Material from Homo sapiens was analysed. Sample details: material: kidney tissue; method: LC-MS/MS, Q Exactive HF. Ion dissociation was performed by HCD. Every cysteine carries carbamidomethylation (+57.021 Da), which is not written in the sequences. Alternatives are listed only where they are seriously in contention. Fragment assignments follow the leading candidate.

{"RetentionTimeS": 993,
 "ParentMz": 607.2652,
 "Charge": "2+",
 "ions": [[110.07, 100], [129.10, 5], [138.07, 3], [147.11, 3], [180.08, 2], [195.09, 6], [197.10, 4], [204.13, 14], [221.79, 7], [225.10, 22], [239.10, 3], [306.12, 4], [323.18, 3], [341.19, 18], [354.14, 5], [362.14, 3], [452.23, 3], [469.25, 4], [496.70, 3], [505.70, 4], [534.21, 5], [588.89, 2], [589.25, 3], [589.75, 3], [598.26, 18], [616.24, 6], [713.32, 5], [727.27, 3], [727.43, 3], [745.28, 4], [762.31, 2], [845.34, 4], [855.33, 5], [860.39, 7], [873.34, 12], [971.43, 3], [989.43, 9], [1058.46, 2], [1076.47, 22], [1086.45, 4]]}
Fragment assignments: immonium H (110.07) | y1-H2O (129.10) | y1 (147.11) | HG internal (195.09) | a2 (197.10) | y2 (204.13) | b2 (225.10) | y3-H2O (323.18) | y3 (341.19) | b3 (354.14) | y4-NH3 (452.23) | y4 (469.25) | b8-H2O++ (496.70) | b8++ (505.70) | b9++ (534.21) | precursor-H2O++ (598.26) | b5 (616.24) | y6 (713.32) | b6-H2O (727.27) | b6 (745.28) | a7 (845.34) | b7-H2O (855.33) | y7 (860.39) | b7 (873.34) | y8-H2O (971.43) | y8 (989.43) | y9-H2O (1058.46) | y9 (1076.47)
First choice: HSEFDEQHGK
Confidence: firm
Other contenders: n/a
Elemental formula: C51H72N16O19
Calculated mass: 1212.5160 Da
Precursor error: -0.1 ppm
Intensity explained: 89%
Backbone bonds with an ion: 9 of 9
Protein match: Vesicle-trafficking protein SEC22b (SEC22B, O75396)
Location: 92-101
Taxon: Homo sapiens
Observed mass: 1212.516 Da
Order taken from the database: none